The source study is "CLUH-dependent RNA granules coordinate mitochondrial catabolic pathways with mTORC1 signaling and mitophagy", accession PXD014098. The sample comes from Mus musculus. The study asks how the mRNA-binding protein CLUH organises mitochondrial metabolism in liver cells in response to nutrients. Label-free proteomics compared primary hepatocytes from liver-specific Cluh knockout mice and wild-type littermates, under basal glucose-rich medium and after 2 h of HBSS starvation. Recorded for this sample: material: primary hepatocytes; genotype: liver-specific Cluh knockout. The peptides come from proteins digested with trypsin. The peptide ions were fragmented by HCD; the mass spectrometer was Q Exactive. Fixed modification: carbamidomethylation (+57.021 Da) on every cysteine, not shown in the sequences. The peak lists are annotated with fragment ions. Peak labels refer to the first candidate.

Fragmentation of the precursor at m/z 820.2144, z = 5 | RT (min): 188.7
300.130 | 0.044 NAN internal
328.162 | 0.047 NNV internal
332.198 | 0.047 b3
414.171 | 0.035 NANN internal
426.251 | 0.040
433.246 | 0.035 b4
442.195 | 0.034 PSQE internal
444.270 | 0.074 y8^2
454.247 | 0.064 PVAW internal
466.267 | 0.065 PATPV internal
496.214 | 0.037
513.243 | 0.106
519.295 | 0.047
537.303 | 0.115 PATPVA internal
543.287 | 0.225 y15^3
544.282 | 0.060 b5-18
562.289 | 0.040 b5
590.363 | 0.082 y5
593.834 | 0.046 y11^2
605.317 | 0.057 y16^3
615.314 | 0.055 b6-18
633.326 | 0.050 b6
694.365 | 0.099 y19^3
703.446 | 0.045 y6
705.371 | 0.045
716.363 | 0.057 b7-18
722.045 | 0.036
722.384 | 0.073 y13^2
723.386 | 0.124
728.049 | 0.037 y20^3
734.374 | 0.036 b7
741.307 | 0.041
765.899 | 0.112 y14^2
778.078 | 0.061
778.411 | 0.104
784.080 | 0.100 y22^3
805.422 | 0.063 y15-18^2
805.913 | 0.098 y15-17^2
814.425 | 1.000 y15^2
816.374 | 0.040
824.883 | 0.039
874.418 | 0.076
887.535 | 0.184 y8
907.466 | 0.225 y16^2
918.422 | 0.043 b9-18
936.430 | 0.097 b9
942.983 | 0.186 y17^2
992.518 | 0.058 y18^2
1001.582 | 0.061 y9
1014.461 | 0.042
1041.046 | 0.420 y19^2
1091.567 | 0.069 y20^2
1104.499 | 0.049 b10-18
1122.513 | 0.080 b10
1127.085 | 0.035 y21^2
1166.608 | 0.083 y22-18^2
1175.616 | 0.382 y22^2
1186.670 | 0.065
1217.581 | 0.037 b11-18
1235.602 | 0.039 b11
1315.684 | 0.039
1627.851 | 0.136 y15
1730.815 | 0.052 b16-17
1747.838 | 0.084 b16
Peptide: LFATEATSDWLNANNVPATPVAWPSQEGQNPSLSSIRK - 99%
Theoretical neutral mass: 4096.0290 Da
Precursor mass error: +1.6 ppm
Share of listed intensity explained: 85%
Neutral mass: 4096.036 Da
Residues whose order the peaks leave open: L1-A3, S8-D9, N12-V16, Q26-E27, G28-Q29, P31-S32, S34-K38